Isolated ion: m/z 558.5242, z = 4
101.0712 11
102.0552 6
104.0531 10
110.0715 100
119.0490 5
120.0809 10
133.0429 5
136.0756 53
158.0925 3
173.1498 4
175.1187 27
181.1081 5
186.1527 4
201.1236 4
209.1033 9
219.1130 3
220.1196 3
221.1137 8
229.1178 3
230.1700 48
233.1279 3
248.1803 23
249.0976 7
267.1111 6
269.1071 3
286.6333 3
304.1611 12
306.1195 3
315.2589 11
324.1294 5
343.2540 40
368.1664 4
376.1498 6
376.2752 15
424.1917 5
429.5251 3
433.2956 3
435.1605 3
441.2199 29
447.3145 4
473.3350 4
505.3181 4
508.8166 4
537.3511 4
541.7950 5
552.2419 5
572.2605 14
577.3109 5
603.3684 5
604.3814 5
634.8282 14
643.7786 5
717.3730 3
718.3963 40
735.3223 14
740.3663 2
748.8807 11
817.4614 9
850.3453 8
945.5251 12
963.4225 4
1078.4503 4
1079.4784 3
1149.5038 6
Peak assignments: imm(Q) 101.0712, imm(E) 102.0552, imm(M) 104.0531, imm(H) 110.0715, imm(Y) 136.0756, y1-17 158.0925, y1 175.1187, int. HA-28 181.1081, int. DI-28 201.1236, int. HA 209.1033, y3^2+ 221.1137, int. DI 229.1178, cleaved tag 230.1700, int. MH 269.1071, y4^2+ 286.6333, y2 304.1611, a1 315.2589, int. HAD 324.1294, b1 343.2540, y5^2+ 368.1664, int. PYD 376.1498, y3-17 424.1917, y10^3+ 429.5251, y3 441.2199, b7^2+ 541.7950, y4 572.2605, b8^2+ 577.3109, b3 603.3684, b9^2+ 634.8282, y10^2+ 643.7786, b4 718.3963, y5 735.3223, b11-17^2+ 740.3663, b11^2+ 748.8807, b5 817.4614, y6 850.3453, b6 945.5251, y7 963.4225, y8 1078.4503, y9 1149.5038
Matches:
* (tmt)-LPYDVQHADIDYMHER (very strong, 99%)
Mods: a TMT 6/10/11-plex tag on the N-terminus | Elemental formula: C96[13C]4H148N25[15N]O30S | Calculated mass: 2230.0680 Da | Mass error: -0.1 ppm | Matched intensity: 81% | Cleavages seen: 14 of 15 | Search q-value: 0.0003 | Stretches of unproven order: P2-Y3

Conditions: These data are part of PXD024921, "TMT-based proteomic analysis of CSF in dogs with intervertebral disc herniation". The sample originates from Canis lupus familiaris. The study profiles cerebrospinal fluid proteins in dogs with intervertebral disc herniation and in healthy control dogs, to find disease-related proteins and pathways. Nine affected and six healthy dogs were labelled with TMT 10-plex across two multiplexed experiments, each including a pooled internal standard. Metabolomics was done separately. The protease used was trypsin. Spectrometer: Q Exactive Plus.